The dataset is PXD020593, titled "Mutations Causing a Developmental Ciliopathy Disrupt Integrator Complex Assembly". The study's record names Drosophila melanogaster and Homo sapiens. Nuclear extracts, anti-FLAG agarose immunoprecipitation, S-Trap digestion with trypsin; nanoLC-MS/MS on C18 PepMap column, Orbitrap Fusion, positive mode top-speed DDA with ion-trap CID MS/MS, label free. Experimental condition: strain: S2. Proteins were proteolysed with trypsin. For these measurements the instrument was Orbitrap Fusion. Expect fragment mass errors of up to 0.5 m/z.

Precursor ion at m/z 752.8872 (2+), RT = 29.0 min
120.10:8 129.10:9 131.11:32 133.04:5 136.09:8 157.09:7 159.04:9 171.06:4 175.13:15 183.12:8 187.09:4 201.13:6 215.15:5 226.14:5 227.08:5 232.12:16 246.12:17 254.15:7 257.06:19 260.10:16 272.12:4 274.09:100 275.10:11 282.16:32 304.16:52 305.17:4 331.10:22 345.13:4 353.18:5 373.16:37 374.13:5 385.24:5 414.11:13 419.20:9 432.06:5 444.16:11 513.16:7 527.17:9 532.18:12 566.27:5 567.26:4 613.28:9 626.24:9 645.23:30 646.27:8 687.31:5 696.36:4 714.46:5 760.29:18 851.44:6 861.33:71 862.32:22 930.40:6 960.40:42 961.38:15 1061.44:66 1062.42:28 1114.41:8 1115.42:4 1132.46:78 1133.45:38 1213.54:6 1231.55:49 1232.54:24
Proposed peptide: IC(+57.02)VATVTDILDER
Assignment confidence: 99%
Mods: carbamidomethylation on C2
Elemental formula: C63H109N17O23S
Calculated mass: 1503.7603 Da
Mass error: -0.3 ppm
Matched intensity: 73%
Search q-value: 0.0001
Protein: Tumor-supressor protein (l(3)mbt, O76931)
Stretches of unproven order: none
Marked peaks:
y1: 175.13
y2: 304.16
y3: 419.20
y4: 532.18
y5: 645.23
y6: 760.29
y7: 861.33
y8: 960.40
y9: 1061.44
y10: 1132.46
y11: 1231.55
y12(2+): 696.36
b2: 274.09
b3: 373.16
b4: 444.16
y1-18: 157.09
y10-18: 1114.41
y11-18: 1213.54
y12-18(2+): 687.31
b2-17: 257.06
b5-18: 527.17
b6-18: 626.24
a2: 246.12
a3: 345.13
b3 iso1: 374.13
y5 iso1: 646.27
y7 iso1: 862.32
y8 iso1: 961.38
y9 iso1: 1062.42
y10 iso1: 1133.45
y11 iso1: 1232.54